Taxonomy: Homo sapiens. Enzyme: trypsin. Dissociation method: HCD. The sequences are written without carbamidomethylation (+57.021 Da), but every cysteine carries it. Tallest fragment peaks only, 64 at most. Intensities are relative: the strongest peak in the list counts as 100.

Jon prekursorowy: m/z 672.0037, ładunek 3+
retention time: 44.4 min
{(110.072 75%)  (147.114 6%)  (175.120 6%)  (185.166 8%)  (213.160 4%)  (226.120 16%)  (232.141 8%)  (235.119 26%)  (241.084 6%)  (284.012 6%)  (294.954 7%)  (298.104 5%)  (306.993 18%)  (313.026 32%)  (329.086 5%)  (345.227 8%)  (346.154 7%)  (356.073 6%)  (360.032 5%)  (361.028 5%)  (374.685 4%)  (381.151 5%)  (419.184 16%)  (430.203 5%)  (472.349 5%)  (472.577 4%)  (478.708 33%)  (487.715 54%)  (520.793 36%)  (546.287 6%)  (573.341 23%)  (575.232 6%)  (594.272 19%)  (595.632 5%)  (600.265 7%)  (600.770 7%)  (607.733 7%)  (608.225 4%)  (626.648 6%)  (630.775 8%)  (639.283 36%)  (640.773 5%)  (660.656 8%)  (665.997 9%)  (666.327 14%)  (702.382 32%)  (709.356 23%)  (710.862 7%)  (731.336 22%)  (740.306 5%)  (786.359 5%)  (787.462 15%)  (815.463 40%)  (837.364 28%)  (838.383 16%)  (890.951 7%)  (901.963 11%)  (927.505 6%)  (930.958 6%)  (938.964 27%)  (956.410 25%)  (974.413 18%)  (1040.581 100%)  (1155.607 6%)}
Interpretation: HPEVMHQDPQLEEVIGR
Confidence: near certain
Mods: none | Monoisotopic mass: 2012.9738 Da | Backbone bonds with an ion: 12 of 16 | From protein: RAS guanyl-releasing protein 4 (RASGRP4, Q8TDF6) | Species: Homo sapiens | Observed mass: 2012.989 Da
Peak assignments:
1040.581  y9+
110.072  imm H
487.715  b8++
815.463  y7+
520.793  y9++
478.708  b8-H2O++
702.382  y6+
938.964  y16++
235.119  b2+
956.410  b8-H2O+
573.341  y5+
731.336  b6+
594.272  b5+
974.413  b8+
226.120  internal PQ
666.327  precursor-NH3+++
665.997  precursor-H2O+++
345.227  y3+
232.141  y2+
185.166  internal VI-CO
600.770  b10++ isotope
346.154  b3-H2O+
600.265  b10++
710.862  y12++
175.120  y1+
1155.607  y10+
430.203  b7++
381.151  internal HQD
213.160  internal VI